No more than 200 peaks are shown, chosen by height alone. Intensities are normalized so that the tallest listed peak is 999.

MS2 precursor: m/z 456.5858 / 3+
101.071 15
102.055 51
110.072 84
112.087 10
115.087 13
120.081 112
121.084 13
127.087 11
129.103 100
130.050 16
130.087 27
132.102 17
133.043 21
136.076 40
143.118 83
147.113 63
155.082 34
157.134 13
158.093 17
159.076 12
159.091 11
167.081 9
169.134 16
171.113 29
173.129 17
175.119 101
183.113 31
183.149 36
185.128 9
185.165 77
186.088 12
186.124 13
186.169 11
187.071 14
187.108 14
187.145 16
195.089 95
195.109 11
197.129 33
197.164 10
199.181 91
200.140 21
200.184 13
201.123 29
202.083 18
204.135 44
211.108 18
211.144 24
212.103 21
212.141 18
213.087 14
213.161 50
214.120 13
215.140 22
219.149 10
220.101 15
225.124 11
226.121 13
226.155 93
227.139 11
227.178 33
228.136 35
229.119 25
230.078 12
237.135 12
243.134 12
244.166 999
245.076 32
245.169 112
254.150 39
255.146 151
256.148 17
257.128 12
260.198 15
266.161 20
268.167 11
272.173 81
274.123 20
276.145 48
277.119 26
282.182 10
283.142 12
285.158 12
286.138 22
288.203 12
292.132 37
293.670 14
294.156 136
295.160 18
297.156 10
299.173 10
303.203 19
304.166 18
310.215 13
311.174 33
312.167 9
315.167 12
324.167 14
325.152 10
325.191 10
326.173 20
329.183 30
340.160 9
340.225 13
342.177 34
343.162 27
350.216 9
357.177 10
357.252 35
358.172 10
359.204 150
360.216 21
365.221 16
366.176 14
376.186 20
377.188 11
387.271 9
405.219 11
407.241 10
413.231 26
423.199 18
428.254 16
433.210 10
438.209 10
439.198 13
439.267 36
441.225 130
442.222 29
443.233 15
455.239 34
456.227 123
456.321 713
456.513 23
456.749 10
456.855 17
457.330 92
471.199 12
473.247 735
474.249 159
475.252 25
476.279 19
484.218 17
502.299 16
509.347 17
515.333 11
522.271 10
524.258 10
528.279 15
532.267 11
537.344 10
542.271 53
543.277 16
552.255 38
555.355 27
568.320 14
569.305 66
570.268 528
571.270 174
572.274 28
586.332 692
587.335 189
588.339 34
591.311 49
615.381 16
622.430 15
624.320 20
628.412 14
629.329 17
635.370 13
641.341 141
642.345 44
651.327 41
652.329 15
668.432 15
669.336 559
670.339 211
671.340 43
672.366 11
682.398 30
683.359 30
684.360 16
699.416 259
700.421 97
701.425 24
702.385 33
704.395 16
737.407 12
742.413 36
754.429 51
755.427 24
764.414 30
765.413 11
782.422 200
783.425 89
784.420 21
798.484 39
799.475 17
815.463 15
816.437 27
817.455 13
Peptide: HGVFEVLLNSPR, 99%
Mods: none
Chemical formula: C62H98N18O17
Precursor error: -0.1 ppm
Bonds covered: 10 of 11
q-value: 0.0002
Source protein: Twitching motility protein PilT (VC_0463, Q9KUQ2)
Position in protein: 276-287
Organism: Vibrio cholerae
Peaks accounted for: 102.055 (E immonium), 110.072 (H immonium), 112.087 (R-NH3 immonium), 120.081 (F immonium), 121.084 (F immonium isotope), 158.093 (y1-NH3), 175.119 (y1), 185.165 (int. VL-CO), 186.169 (int. VL-CO isotope), 195.089 (b2), 199.181 (int. LL-CO), 200.140 (int. LN-CO), 200.184 (int. LL-CO isotope), 201.123 (int. EV-CO), 202.083 (int. NS), 211.108 (int. EV-H2O), 213.161 (int. VL), 227.178 (int. LL), 228.136 (int. LN), 229.119 (int. EV), 255.146 (y2-NH3), 256.148 (y2-NH3 isotope), 266.161 (a3), 272.173 (y2), 276.145 (b3-H2O), 277.119 (int. FE), 285.158 (y5-NH3 2+), 293.670 (y5 2+), 294.156 (b3), 295.160 (b3 isotope), 297.156 (int. LNS-H2O), 304.166 (int. GVF), 315.167 (int. LNS), 342.177 (y3-NH3), 359.204 (y3), 376.186 (int. VFE), 377.188 (int. VFE isotope), 413.231 (a4), 428.254 (int. LLNS), 433.210 (int. GVFE), 441.225 (b4), 455.239 (y4-H2O), 473.247 (y4), 474.249 (y4 isotope), 475.252 (y4 2nd isotope), 542.271 (a5), 543.277 (a5 isotope), 552.255 (b5-H2O), 568.320 (y5-H2O), 569.305 (y5-NH3), 570.268 (b5), 571.270 (b5 isotope), 572.274 (b5 2nd isotope), 586.332 (y5), 587.335 (y5 isotope), 588.339 (y5 2nd isotope), 641.341 (a6), 642.345 (a6 isotope), 651.327 (b6-H2O), 652.329 (b6-H2O isotope), 669.336 (b6), 670.339 (b6 isotope), 671.340 (b6 2nd isotope), 699.416 (y6), 700.421 (y6 isotope), 701.425 (y6 2nd isotope), 754.429 (a7), 755.427 (a7 isotope), 764.414 (b7-H2O), 765.413 (b7-H2O isotope), 782.422 (b7), 783.425 (b7 isotope), 798.484 (y7)

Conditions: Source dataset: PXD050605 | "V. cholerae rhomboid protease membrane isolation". The origin of the sample is Vibrio cholerae O1 biovar El Tor str. N16961. The peptides come from proteins digested with trypsin. MS/MS acquired on Orbitrap Fusion Lumos.